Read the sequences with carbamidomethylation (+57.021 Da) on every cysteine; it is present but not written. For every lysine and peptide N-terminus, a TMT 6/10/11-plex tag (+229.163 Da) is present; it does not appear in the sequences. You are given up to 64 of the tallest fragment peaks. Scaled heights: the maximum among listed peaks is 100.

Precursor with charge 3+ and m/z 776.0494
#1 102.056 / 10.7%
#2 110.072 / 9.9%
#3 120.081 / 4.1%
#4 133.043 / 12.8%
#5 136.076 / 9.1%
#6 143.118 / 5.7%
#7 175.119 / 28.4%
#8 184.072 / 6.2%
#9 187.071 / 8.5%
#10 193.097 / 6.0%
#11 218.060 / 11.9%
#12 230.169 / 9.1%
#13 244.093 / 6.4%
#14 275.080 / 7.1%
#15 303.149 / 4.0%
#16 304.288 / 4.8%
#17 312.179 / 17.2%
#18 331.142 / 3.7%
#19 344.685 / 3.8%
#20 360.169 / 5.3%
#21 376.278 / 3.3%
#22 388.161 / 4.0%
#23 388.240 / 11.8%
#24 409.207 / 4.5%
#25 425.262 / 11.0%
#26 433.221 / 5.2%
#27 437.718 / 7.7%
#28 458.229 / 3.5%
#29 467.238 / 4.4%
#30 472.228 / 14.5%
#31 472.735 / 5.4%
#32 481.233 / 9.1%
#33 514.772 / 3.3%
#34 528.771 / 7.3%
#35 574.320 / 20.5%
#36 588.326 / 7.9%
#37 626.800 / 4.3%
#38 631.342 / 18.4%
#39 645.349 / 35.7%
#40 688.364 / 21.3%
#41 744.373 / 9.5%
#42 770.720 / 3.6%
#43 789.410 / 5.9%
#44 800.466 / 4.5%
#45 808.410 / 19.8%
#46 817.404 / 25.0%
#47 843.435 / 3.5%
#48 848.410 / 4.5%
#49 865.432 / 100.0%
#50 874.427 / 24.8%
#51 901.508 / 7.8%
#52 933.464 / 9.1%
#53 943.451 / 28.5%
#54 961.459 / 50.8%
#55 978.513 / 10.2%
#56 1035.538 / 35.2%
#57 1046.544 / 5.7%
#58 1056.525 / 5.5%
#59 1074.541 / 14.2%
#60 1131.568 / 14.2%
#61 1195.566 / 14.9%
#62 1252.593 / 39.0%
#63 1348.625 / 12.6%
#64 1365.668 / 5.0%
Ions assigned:
175.119  y1
312.179  y2
425.262  y3
588.326  y4
645.349  y5
808.410  y6
865.432  y7
433.221  y7 2+
978.513  y8
1035.538  y9
1195.566  y10
1252.593  y11
626.800  y11 2+
1365.668  y12
388.240  b2
574.320  b3
631.342  b4
688.364  b5
817.404  b6
874.427  b7
961.459  b8
1074.541  b9
1131.568  b10
1348.625  b12
943.451  b8-H2O
1056.525  b9-H2O
789.410  a6
933.464  a8
1046.544  a9
187.071  int. GE
218.060  int. GC
244.093  int. GGE
275.080  int. GCG
331.142  int. LGC
102.056  immonium E
110.072  immonium H
133.043  immonium C(cam)
136.076  immonium Y
230.169  whole tag
Match: SAWGGEGSLGCGIGYGYLHR
Est. probability: 99%
Modified residues: only the fixed ones
Formula: C100[13C]4H153N28[15N]O30S
Precursor error: +4.3 ppm
Cleavages seen: 18 of 19
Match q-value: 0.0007
Protein: Golgi reassembly-stacking protein 2 (Gorasp2, Q9R064)
Protein positions: 182-201
Taxon: Rattus norvegicus
Observed mass: 2325.126 Da
Specificity: one end was not made by the enzyme

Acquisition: The sample was taken from Rattus norvegicus. Sample conditions: material: adenohypophysis; multiplexed conditions: negative control and GnRH (gonadorelin) treated. The enzyme used for digestion was trypsin. Data were collected with HCD fragmentation on Q Exactive HF.